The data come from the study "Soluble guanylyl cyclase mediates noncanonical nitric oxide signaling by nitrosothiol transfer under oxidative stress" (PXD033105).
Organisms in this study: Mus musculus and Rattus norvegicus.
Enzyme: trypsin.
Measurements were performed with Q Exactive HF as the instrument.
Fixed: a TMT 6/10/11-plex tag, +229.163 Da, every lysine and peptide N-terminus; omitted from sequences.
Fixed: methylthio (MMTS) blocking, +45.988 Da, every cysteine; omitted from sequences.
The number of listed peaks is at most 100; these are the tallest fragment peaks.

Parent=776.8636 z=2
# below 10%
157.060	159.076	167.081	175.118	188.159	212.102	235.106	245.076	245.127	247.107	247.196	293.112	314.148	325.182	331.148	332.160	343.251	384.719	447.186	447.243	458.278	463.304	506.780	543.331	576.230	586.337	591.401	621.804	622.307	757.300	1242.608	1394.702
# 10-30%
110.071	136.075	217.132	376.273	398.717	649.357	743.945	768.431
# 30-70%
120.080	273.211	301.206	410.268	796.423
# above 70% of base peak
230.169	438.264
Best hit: AHPNFPFSDEY
Conf.: 0.99
Could also be: none
Mods: only the fixed ones | Formula: C70[13C]4H98N15[15N]O21 | Intensity explained: 79% | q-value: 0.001 | Measured neutral mass: 1551.713 Da | Order not shown by the fragments: P3-N4, F7-D9, E10-Y11
Fragment assignments: imm H at 110.071, imm F at 120.080, imm Y at 136.075, internal PN at 212.102, internal FP-CO at 217.132, whole tag at 230.169, internal FS at 235.106, internal DE at 245.076, internal FP at 245.127, a(1) at 273.211, y(2)-H2O at 293.112, b(1) at 301.206, internal PFS-H2O at 314.148, internal PFS at 332.160, b(5) 2+ at 398.717, a(2) at 410.268, b(2) at 438.264, internal PFSD at 447.186, b(6) 2+ at 447.243, internal PFSDE at 576.230, b(9) 2+ at 621.804, b(9) 2+ isotope at 622.307, b(4) at 649.357, y(6) at 757.300, a(5) at 768.431, b(5) at 796.423, b(9) at 1242.608